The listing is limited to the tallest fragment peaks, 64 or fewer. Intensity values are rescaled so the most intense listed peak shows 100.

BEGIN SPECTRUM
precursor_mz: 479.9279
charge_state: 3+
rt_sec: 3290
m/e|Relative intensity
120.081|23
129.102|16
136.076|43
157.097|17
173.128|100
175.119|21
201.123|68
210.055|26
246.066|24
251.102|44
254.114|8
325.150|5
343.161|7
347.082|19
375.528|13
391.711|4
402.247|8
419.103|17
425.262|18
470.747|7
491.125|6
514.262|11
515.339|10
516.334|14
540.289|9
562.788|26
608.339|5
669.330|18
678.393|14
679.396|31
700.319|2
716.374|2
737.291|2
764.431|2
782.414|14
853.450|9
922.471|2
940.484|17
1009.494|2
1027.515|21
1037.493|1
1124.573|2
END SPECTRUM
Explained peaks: 175.119 is y1 +R; 425.262 is y3 +HL; 540.289 is y4 +D; 669.330 is y5 +E; 782.414 is y6 +L; 391.711 is y6(2+); 853.450 is y7 +A; 940.484 is y8 +S; 470.747 is y8(2+); 1027.515 is y9 +S; 514.262 is y9(2+); 1124.573 is y10 +P; 562.788 is y10(2+); 375.528 is y10(3+); 201.123 is b2 +SL; 922.471 is y8-18; 173.128 is a2; 343.161 is internal PSSA
Sequence: SLLPSSALEDHLR - 99%
Mods: none | Chemical formula: C62H104N18O21 | Mass error: -0.3 ppm | Share of listed intensity explained: 52% | Backbone bonds with an ion: 10 of 12 | Species: Mus musculus | Observed mass: 1436.762 Da | Order taken from the database: S1-L2, H11-L12

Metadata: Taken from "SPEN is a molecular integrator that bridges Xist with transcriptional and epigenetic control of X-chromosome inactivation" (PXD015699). The sample was sourced from Mus musculus. The sample: material: nuclear extract; extract: GFP-trap immunoprecipitate. Peptides were produced with trypsin as the protease. Acquisition details: instrument Q Exactive HF-X, fragmentation HCD.